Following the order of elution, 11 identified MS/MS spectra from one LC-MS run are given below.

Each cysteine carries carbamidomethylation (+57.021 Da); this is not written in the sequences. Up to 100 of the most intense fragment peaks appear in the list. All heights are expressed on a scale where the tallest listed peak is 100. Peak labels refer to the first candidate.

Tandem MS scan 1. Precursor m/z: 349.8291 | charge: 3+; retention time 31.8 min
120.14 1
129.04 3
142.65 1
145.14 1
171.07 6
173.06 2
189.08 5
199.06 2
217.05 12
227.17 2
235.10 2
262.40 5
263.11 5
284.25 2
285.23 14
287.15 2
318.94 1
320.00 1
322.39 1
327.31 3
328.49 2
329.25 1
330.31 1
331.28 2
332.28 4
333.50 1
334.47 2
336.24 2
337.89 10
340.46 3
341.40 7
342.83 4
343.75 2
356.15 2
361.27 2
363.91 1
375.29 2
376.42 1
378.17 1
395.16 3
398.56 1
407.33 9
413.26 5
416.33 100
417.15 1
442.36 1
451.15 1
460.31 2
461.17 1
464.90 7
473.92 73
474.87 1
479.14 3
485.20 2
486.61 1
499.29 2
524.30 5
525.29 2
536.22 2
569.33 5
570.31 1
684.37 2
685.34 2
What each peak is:
- 129.04: y1-H2O
- 189.08: a2
- 199.06: b2-H2O
- 217.05: b2
- 285.23: y5^2
- 342.83: y6^2
- 395.16: y3-H2O
- 407.33: y7-H2O^2
- 413.26: y3
- 416.33: y7^2
- 473.92: y8^2
- 479.14: b4
- 536.22: b5
- 569.33: y5
- 570.31: y5 M+1
Suggested sequence: TDFDGVEHK
Match confidence: 0.99
Alternatives: none
Calculated mass: 1046.4669 Da | Share of listed intensity explained: 68% | Neutral mass: 1046.465 Da

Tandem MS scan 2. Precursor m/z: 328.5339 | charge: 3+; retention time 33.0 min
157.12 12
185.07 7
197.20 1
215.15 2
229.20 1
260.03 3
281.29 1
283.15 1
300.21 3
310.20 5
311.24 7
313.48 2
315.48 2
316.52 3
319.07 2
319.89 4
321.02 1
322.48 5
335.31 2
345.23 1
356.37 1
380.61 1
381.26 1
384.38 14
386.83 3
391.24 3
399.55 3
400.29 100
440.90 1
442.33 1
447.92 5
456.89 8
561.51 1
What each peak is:
- 157.12: a2
- 185.07: b2
- 400.29: y7^2
- 456.89: y8^2
Suggested sequence: AITHILTSK
Match confidence: 0.90
Alternatives: none
Calculated mass: 982.5811 Da | Share of listed intensity explained: 61% | Neutral mass: 982.580 Da

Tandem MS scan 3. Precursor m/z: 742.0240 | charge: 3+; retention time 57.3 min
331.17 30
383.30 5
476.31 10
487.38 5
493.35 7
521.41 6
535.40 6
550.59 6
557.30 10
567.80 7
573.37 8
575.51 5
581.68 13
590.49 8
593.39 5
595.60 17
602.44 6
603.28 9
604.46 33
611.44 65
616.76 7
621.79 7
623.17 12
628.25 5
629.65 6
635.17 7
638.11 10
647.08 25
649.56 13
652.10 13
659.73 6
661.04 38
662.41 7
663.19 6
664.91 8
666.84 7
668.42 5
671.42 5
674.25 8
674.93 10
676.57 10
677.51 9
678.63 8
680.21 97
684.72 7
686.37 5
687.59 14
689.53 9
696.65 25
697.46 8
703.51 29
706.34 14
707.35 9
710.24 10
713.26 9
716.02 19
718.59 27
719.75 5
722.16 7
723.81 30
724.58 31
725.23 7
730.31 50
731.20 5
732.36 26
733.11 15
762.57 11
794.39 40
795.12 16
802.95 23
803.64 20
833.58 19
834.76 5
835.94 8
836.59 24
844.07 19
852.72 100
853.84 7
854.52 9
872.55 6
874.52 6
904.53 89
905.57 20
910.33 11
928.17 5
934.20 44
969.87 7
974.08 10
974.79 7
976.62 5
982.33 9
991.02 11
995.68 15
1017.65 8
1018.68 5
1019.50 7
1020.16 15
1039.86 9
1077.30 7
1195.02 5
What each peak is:
- 535.40: y4
- 603.28: b6-NH3
- 604.46: b11^2
- 623.17: y16^3
- 661.04: b12^2
- 680.21: y18^3
- 696.65: b13^2
- 703.51: y12^2
- 718.59: y19^3
- 762.57: y6
- 802.95: y14^2
- 833.58: y7
- 834.76: y7 M+1
- 836.59: b16-H2O^2
- 852.72: y15^2
- 904.53: y8
- 905.57: y8 M+1
- 910.33: b17^2
- 934.20: y16^2
- 974.08: b18^2
- 991.02: y17^2
- 1017.65: y9
- 1018.68: y9 M+1
- 1019.50: y18^2
- 1039.86: b19^2
Suggested sequence: ADGNYVQAHNHIAALNEQMK
Match confidence: 0.99
Alternatives: none
Calculated mass: 2223.0491 Da | Share of listed intensity explained: 43% | Neutral mass: 2223.050 Da

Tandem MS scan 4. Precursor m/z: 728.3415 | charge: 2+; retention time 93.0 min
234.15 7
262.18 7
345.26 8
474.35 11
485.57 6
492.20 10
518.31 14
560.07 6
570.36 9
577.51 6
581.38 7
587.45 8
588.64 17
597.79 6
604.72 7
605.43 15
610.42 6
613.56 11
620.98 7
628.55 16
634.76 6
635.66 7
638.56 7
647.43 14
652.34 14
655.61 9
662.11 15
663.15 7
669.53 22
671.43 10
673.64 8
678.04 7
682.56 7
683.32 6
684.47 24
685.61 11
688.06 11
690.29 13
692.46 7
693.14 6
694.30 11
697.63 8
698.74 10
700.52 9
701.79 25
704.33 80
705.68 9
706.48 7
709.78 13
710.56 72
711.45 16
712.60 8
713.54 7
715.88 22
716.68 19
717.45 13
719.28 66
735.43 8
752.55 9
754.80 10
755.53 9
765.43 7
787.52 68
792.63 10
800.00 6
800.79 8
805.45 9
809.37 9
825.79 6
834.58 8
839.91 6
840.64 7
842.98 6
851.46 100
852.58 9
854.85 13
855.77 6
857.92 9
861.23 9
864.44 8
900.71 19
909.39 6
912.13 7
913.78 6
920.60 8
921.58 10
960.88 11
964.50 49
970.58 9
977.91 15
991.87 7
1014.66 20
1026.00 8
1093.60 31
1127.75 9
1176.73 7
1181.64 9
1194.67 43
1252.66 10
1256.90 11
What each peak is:
- 234.15: a2
- 262.18: b2
- 345.26: b3-H2O
- 492.20: b4
- 518.31: y5
- 577.51: a5
- 587.45: b5-H2O
- 605.43: b5
- 647.43: y6
- 671.43: y12^2
- 704.33: y7
- 719.28: precursor-H2O^2
- 735.43: b6-NH3
- 752.55: b6
- 809.37: b7
- 851.46: y8
- 852.58: y8 M+1
- 920.60: b8-H2O
- 964.50: y9
- 1093.60: y10
- 1181.64: b10
- 1194.67: y11
- 1252.66: b11
Suggested sequence: NFTEIFGENEAGK
Match confidence: 0.99
Alternatives: none
Calculated mass: 1454.6678 Da | Share of listed intensity explained: 37% | Neutral mass: 1454.668 Da

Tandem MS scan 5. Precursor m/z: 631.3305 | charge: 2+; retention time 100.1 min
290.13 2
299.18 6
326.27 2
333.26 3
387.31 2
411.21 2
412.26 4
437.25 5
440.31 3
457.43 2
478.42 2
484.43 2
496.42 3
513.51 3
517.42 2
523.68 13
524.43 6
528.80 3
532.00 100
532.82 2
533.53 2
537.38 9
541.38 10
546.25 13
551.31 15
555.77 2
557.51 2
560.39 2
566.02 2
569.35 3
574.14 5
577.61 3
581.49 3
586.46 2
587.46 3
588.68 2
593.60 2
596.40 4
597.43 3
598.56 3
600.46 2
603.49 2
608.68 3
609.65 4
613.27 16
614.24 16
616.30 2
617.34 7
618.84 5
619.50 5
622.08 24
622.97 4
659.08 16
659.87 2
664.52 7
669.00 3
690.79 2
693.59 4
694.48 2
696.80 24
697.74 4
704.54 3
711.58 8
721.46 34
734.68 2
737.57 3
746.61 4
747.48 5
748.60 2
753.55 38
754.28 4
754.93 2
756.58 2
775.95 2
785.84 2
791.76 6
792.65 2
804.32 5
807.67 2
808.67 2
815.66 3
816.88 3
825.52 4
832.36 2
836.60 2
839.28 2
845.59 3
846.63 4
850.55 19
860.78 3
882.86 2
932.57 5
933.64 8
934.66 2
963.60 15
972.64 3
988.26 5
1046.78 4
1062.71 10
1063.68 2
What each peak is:
- 299.18: b3
- 412.26: b4
- 437.25: y3
- 537.38: y9-H2O^2
- 541.38: b5
- 546.25: y9^2
- 551.31: y4
- 664.52: y5
- 693.59: b7-H2O
- 711.58: b7
- 721.46: y6
- 825.52: b8
- 850.55: y7
- 963.60: y8
- 972.64: b9
Suggested sequence: GLQLEGLNFDR
Match confidence: 0.99
Alternatives: none
Calculated mass: 1260.6463 Da | Share of listed intensity explained: 24% | Neutral mass: 1260.646 Da

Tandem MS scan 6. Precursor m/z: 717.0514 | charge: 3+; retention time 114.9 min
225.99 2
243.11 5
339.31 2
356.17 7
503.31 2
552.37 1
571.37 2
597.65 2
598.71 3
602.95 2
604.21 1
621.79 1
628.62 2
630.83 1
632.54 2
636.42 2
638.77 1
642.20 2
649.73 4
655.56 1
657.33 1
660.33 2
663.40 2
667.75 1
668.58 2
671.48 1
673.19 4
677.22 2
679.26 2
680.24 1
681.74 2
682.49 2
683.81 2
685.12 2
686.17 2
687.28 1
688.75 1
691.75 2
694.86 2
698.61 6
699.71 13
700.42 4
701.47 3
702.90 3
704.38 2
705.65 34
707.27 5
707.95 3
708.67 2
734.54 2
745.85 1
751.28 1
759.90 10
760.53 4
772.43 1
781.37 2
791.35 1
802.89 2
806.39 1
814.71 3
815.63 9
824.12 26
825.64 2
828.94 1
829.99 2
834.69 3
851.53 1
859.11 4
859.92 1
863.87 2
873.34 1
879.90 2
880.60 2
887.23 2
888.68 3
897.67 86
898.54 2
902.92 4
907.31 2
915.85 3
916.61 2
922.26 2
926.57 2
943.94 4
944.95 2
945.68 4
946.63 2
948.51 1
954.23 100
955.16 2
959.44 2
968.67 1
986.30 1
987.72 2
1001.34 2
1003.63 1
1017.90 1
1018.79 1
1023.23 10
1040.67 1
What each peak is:
- 356.17: b3
- 503.31: b4
- 702.90: y12^2
- 759.90: y13^2
- 824.12: y14^2
- 897.67: y15^2
- 954.23: y16^2
Suggested sequence: NQLFQNQLLQAIADKYNK
Match confidence: 0.99
Alternatives: none
Calculated mass: 2148.1328 Da | Share of listed intensity explained: 48% | Neutral mass: 2148.132 Da

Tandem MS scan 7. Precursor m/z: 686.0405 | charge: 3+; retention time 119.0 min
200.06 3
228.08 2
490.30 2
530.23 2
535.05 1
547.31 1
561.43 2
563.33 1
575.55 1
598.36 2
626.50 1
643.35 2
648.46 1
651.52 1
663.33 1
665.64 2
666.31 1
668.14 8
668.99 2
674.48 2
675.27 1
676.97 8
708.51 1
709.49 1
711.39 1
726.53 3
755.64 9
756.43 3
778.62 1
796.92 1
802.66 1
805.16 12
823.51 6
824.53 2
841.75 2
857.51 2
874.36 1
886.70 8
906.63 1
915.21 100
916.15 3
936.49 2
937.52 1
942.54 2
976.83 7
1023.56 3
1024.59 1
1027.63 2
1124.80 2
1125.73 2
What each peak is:
- 200.06: a2
- 530.23: b5-NH3
- 643.35: b6-NH3
- 726.53: y6
- 755.64: y13^2
- 805.16: y14^2
- 886.70: y15^2
- 915.21: y16^2
- 1027.63: y9
Suggested sequence: NIGYVIQQIGLMPHMTIK
Match confidence: 0.90
Alternatives: none
Calculated mass: 2055.1009 Da | Share of listed intensity explained: 62% | Neutral mass: 2055.100 Da

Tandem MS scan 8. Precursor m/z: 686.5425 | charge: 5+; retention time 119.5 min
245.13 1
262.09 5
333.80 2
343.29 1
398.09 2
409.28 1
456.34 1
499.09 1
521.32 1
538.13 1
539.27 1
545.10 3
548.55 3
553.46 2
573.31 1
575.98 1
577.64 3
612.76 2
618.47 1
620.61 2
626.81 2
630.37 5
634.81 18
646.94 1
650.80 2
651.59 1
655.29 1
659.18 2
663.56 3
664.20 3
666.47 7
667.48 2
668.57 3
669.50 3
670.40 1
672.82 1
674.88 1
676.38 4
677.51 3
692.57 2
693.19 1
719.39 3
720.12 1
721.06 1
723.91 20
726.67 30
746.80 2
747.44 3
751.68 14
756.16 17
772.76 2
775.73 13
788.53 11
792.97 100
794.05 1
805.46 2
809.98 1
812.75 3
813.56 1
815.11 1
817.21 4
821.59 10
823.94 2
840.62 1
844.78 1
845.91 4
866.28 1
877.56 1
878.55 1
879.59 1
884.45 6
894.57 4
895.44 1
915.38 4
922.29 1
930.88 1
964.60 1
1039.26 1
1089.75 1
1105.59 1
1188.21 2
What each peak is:
- 262.09: b2
- 398.09: y7^2
- 548.55: y10^2
- 626.81: b10^2
- 666.47: y6
- 667.48: y6 M+1
- 726.67: y19^3
- 775.73: y20^3
- 845.91: y22^3
- 894.57: b7
- 895.44: b7 M+1
Suggested sequence: FNFELKDPNFTSEENMFKDVSDKPLIPAR
Match confidence: 0.99
Alternatives: none
Calculated mass: 3427.6758 Da | Share of listed intensity explained: 19% | Neutral mass: 3427.676 Da

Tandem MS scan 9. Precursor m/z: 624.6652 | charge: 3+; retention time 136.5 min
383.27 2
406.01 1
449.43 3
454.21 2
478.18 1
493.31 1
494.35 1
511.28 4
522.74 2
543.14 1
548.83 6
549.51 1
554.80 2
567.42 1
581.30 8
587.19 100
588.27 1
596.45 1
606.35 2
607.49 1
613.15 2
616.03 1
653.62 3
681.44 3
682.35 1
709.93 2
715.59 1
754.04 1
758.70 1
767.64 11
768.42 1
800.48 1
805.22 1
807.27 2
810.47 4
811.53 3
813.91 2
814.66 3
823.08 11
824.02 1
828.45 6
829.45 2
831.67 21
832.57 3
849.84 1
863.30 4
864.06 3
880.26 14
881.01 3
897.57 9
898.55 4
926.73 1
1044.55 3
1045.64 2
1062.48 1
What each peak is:
- 449.43: y7^2
- 511.28: y4
- 587.19: y14^3
- 653.62: y10^2
- 767.64: y12^2
- 813.91: b13^2
- 828.45: b7
- 829.45: b7 M+1
- 831.67: y13^2
- 880.26: y14^2
- 897.57: y7
- 898.55: y7 M+1
Suggested sequence: LPQDINFFSWLQHVK
Match confidence: 0.99
Alternatives: none
Calculated mass: 1870.9730 Da | Share of listed intensity explained: 65% | Neutral mass: 1870.974 Da

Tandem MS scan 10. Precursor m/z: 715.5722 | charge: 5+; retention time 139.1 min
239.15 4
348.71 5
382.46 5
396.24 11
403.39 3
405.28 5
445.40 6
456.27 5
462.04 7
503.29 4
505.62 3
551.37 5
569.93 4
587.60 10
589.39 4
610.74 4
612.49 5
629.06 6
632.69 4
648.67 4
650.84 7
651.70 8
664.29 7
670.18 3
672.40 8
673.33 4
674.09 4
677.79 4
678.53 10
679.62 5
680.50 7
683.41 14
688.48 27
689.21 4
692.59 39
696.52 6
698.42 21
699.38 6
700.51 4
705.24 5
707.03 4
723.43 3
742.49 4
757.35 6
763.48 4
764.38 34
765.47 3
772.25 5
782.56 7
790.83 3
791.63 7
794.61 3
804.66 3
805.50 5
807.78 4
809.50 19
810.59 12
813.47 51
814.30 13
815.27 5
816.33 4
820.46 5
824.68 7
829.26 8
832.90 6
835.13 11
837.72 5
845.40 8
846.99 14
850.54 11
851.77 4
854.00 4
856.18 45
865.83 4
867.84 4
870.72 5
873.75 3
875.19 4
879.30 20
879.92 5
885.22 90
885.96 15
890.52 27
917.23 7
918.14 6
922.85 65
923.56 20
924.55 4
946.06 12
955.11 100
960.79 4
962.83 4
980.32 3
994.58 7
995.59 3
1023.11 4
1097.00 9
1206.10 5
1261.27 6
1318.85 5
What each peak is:
- 589.39: y5
- 688.48: y18^3
- 764.38: y20^3
- 809.50: b7
- 810.59: b7 M+1
- 856.18: y22^3
- 885.22: y23^3
- 922.85: y24^3
Suggested sequence: HSQIETIISQFNLIDNRPESLLDAIHNNDVK
Match confidence: 0.95
Alternatives: none
Calculated mass: 3572.8223 Da | Share of listed intensity explained: 28% | Neutral mass: 3572.825 Da

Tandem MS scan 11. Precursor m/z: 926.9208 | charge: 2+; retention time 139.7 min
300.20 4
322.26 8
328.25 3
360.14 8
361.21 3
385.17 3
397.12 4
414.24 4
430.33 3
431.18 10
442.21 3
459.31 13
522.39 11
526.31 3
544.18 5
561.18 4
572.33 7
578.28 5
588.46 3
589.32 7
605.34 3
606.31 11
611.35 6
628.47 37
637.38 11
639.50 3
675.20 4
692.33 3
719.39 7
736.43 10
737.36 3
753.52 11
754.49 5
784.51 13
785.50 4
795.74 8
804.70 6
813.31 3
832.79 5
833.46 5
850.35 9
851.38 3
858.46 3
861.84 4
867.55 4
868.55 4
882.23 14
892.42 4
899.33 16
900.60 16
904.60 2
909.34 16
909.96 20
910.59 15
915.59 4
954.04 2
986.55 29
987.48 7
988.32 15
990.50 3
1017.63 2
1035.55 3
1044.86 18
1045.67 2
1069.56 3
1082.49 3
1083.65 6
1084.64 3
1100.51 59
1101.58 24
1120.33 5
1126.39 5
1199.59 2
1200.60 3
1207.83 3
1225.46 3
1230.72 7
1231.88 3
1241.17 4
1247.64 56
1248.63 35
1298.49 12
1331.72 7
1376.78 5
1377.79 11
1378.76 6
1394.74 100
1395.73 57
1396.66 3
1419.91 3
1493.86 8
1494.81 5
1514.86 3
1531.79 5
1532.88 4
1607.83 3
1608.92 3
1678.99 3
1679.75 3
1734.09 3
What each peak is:
- 322.26: y2
- 360.14: b3
- 361.21: b3 M+1
- 431.18: a4
- 442.21: b4-NH3
- 459.31: b4
- 522.39: y4
- 578.28: a5
- 588.46: b5-H2O
- 589.32: b5-NH3
- 606.31: b5
- 637.38: y5
- 736.43: b6-NH3
- 737.36: b6-NH3 M+1
- 753.52: b6
- 754.49: b6 M+1
- 784.51: y6
- 785.50: y6 M+1
- 850.35: b7-NH3
- 851.38: b7-NH3 M+1
- 867.55: b7
- 899.33: y7
- 986.55: y8
- 987.48: y8 M+1
- 1069.56: b9
- 1082.49: y9-H2O
- 1083.65: y9-NH3
- 1084.64: y9-NH3 M+1
- 1100.51: y9
- 1101.58: y9 M+1
- 1199.59: b10-NH3
- 1230.72: y10-NH3
- 1231.88: y10-NH3 M+1
- 1247.64: y10
- 1248.63: y10 M+1
- 1331.72: b11
- 1376.78: y11-H2O
- 1377.79: y11-NH3
- 1378.76: y11-NH3 M+1
- 1394.74: y11
- 1395.73: y11 M+1
- 1493.86: y12
- 1494.81: y12 M+1
- 1531.79: b13
- 1532.88: b13 M+1
- 1607.83: y13
- 1608.92: y13 M+1
Suggested sequence: MNNVFFNSDFDSIFR
Match confidence: 0.99
Alternatives: none
Calculated mass: 1851.8250 Da | Share of listed intensity explained: 65% | Neutral mass: 1851.827 Da

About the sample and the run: Taxon: Staphylococcus aureus subsp. aureus str. Newman. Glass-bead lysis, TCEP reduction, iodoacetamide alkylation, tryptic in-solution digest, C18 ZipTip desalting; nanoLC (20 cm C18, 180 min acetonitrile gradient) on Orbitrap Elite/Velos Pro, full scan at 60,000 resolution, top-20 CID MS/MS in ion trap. The digestion used trypsin. The peptide ions were fragmented by CID. Fragment m/z values are accurate only to about 0.5.